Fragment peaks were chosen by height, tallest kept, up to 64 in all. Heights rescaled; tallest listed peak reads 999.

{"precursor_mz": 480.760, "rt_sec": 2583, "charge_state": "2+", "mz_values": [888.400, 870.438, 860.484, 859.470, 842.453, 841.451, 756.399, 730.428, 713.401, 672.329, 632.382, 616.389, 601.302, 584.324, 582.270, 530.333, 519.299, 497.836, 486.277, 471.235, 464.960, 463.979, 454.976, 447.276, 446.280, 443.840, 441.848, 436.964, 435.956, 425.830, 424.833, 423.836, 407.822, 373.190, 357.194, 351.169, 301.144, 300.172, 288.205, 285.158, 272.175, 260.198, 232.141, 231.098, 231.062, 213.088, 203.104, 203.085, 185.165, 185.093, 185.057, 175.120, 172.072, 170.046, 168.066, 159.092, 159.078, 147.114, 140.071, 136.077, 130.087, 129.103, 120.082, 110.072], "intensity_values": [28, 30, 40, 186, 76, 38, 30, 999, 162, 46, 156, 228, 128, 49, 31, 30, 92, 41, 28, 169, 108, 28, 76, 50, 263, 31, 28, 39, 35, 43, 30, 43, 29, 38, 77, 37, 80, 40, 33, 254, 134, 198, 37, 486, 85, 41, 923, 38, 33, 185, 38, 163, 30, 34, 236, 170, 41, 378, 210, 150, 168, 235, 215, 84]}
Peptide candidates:
  TENGLWLK (90%)
Calculated monoisotopic mass: 959.5076 Da
Protein match: Ultra-long-chain fatty acid omega-hydroxylase (CYP4F22, Q6NT55)
Protein positions: 516-523
Residues whose order the peaks leave open: G4-L5
Matched peaks: 129.103 = y1-H2O; 130.087 = y1-NH3; 147.114 = y1; 159.092 = immonium W; 172.072 = int. NG; 203.104 = a2; 213.088 = b2-H2O; 231.098 = b2; 260.198 = y2; 272.175 = int. LW-CO; 285.158 = int. NGL; 300.172 = int. LW; 357.194 = int. GLW; 446.280 = y3; 471.235 = int. NGLW; 616.389 = y5; 713.401 = y6-NH3; 730.428 = y6; 859.470 = y7

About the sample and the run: Species: Homo sapiens. The digest was prepared with trypsin. Ions fragmented via HCD.